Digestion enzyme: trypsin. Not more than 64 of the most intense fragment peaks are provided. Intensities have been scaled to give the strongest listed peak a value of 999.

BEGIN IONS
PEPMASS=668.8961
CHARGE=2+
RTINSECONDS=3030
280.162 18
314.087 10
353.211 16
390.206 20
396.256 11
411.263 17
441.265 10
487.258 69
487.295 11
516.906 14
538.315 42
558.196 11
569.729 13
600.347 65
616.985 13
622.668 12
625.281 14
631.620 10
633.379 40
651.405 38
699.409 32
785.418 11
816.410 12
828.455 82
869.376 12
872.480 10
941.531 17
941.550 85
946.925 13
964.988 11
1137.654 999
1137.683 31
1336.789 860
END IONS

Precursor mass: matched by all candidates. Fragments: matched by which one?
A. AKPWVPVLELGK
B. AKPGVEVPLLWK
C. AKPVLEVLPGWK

C, that is, AKPVLEVLPGWK. Totals of matched b and y ions: 2 for A, 2 for B and 9 for C.

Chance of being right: 0.99
Marked peaks:
280.162: b3-NH3
390.206: y3
396.256: b4
441.265: int. VLEV
487.258: y4
538.315: int. PVLEV
600.347: y5
633.379: y11(2+)
651.405: int. PVLEVL
699.409: y6
828.455: y7
941.550: y8
1137.654: y10
1336.789: prec